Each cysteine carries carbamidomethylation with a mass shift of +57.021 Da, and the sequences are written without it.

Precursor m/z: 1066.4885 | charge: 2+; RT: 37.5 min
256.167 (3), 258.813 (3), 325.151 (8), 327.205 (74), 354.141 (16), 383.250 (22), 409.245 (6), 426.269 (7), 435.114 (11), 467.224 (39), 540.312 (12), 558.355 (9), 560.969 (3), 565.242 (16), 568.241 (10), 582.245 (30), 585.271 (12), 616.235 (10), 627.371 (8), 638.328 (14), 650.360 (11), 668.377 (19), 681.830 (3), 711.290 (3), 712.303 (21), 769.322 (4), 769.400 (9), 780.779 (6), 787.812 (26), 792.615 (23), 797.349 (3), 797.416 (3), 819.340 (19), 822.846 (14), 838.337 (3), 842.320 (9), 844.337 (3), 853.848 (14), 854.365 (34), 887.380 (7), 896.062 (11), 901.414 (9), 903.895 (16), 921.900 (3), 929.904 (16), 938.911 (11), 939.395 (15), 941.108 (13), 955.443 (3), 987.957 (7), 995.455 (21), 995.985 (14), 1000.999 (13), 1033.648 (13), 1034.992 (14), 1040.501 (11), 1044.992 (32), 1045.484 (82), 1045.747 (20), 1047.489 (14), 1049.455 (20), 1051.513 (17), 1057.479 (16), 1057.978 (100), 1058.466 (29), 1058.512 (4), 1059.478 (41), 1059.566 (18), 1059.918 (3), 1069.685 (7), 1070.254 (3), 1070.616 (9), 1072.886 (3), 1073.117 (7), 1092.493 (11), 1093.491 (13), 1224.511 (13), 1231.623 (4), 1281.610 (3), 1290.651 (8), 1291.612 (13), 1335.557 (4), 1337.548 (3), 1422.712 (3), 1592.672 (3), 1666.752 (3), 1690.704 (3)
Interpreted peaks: {"y3 +YER": 467.224, "y4 +D": 582.245, "y5 +E": 711.290, "y6 +M": 842.320, "y8 +HL": 1092.493, "y10 +NE": 1335.557, "y12 +QE": 1592.672, "y13 2+ +N": 853.848, "y15 2+ +AV": 938.911, "y16 2+ +L": 995.455, "b2 +[Carbamyl]-VL": 256.167, "b3 +A": 327.205, "b4 +V": 426.269, "b5 +N": 540.312, "b6 +Q": 668.377, "b7 +E": 797.416, "b9 +NE": 1040.501, "b11 +HL": 1290.651, "y15-H2O 2+": 929.904, "b6-H2O": 650.360, "p-H2O 2+": 1057.479, "p-NH3 2+": 1057.978, "y8 M+1": 1093.491}
Candidate sequences:
- [Carbamyl]-VLAVNQENEHLMEDYER (highly likely)
Mods: carbamylation on the N-terminus
Elemental formula: C89H138N26O33S
Precursor error: -0.7 ppm
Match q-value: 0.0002

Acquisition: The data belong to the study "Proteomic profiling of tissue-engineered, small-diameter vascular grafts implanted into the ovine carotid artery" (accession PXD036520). Species: Ovis aries. Proteomic profiling of biodegradable small-diameter tissue-engineered vascular grafts explanted from the sheep carotid artery after long-term implantation, to find molecular signatures of graft remodelling or failure. Grafts are compared with intact contralateral carotid arteries from the same animals. Cleaved with trypsin. The peptides were measured on timsTOF Pro.